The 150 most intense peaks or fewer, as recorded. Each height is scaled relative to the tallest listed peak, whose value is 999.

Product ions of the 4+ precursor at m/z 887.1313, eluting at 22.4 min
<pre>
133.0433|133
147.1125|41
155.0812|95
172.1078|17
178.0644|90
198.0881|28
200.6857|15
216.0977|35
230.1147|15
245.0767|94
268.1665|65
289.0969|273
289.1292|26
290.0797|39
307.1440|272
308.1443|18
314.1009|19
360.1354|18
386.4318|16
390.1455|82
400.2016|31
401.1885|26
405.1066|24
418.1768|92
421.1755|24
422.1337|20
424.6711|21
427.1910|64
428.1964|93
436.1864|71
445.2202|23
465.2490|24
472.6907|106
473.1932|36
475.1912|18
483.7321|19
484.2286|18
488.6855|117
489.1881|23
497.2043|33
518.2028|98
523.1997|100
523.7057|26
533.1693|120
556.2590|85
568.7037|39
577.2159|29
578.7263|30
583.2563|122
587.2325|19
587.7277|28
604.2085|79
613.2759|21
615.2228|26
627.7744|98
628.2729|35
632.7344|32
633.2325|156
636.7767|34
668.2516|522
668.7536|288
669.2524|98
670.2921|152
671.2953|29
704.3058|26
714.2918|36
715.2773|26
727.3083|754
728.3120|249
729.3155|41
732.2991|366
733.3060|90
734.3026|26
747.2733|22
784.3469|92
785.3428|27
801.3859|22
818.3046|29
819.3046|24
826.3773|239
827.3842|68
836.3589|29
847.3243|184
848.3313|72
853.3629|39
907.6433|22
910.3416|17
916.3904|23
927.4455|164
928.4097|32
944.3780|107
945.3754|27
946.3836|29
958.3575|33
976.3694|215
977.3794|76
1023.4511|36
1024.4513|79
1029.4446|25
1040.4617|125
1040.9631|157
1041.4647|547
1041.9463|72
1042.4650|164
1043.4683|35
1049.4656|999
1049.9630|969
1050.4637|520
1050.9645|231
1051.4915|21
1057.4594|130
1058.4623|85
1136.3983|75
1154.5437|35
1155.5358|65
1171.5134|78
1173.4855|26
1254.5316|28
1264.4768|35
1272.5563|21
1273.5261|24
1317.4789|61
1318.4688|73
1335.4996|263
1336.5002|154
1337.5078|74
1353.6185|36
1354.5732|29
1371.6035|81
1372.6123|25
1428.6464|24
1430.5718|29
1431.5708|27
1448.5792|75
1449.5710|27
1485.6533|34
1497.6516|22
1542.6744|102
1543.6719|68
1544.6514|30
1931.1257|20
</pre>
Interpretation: TGAC(cam)QDVDEC(cam)QAIPGLC(cam)QGGNC(cam)INTVGSFEC(cam)K
Chance of being right: 99%
Next best: none in contention
Calculated mass: 3544.4786 Da; Precursor mass error: +4.9 ppm; Bond coverage: 23 of 31; Protein: Fibrillin-1 (FBN1, P35555); Position in protein: 241-272; Organism: Homo sapiens; Residues the ladder does not order: T1-A3, P14-Q18, N21-C22, N24-T25
Assignments:
m/z 1049.4656: y19++
m/z 1049.9630: y19++ 13C
m/z 727.3083: y6
m/z 1041.4647: y9
m/z 1050.4637: y19++ 13C2
m/z 732.2991: b7
m/z 289.0969: internal C(cam)Q
m/z 307.1440: y2
m/z 1335.4996: b12
m/z 728.3120: y6 13C
m/z 826.3773: y7
m/z 1050.9645: y19++ 13C3
m/z 976.3694: b9
m/z 847.3243: b8
m/z 1042.4650: y9 13C
m/z 1040.9631: y19-H2O++ 13C
m/z 633.2325: b6
m/z 1336.5002: b12 13C
m/z 670.2921: y5
m/z 133.0433: imm. C(cam)
m/z 1040.4617: y19-H2O++
m/z 583.2563: y4
m/z 533.1693: internal DEC(cam)Q
m/z 1542.6744: y14
m/z 518.2028: b5
m/z 155.0812: internal PG
m/z 245.0767: internal DE
m/z 428.1964: internal PGLC(cam)
m/z 418.1768: y3-H2O
m/z 733.3060: b7 13C
m/z 556.2590: internal PGLC(cam)Q
m/z 390.1455: b4
m/z 1024.4513: y9-NH3
m/z 977.3794: b9 13C
m/z 1136.3983: b10
m/z 1448.5792: b13
m/z 1337.5078: b12 13C2
m/z 1318.4688: b12-NH3
m/z 848.3313: b8 13C
m/z 436.1864: y3
m/z 827.3842: y7 13C
m/z 1543.6719: y14 13C
m/z 268.1665: internal IPG
m/z 1317.4789: b12-H2O
m/z 729.3155: y6 13C2
m/z 147.1125: y1
m/z 290.0797: internal EC(cam)
m/z 714.2918: b7-H2O
m/z 1023.4511: y9-H2O
m/z 1264.4768: b11
m/z 216.0977: internal NT
m/z 1043.4683: y9 13C2
m/z 1154.5437: y10
m/z 1485.6533: y13
m/z 958.3575: b9-H2O
m/z 1430.5718: b13-H2O
m/z 671.2953: y5 13C
m/z 198.0881: internal NT-H2O
m/z 1449.5710: b13 13C
m/z 1431.5708: b13-H2O 13C
m/z 734.3026: b7 13C2
m/z 704.3058: a7
m/z 715.2773: b7-NH3
m/z 615.2228: b6-H2O
m/z 421.1755: internal GSFE
m/z 405.1066: internal DEC(cam)
m/z 1428.6464: y12
m/z 613.2759: internal PGLC(cam)QG
m/z 360.1354: internal AC(cam)Q
m/z 308.1443: y2 13C
m/z 230.1147: b3

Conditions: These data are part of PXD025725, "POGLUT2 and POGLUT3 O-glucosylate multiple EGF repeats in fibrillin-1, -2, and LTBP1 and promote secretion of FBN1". Organism of origin: Homo sapiens. Experimental condition: strain: HEK293T; material: recombinant protein purified from conditioned medium; genotype: wild type; protein: FBN1 N-terminal fragment. Proteolysis: trypsin. MS2 spectra: HCD, acquired on Q Exactive.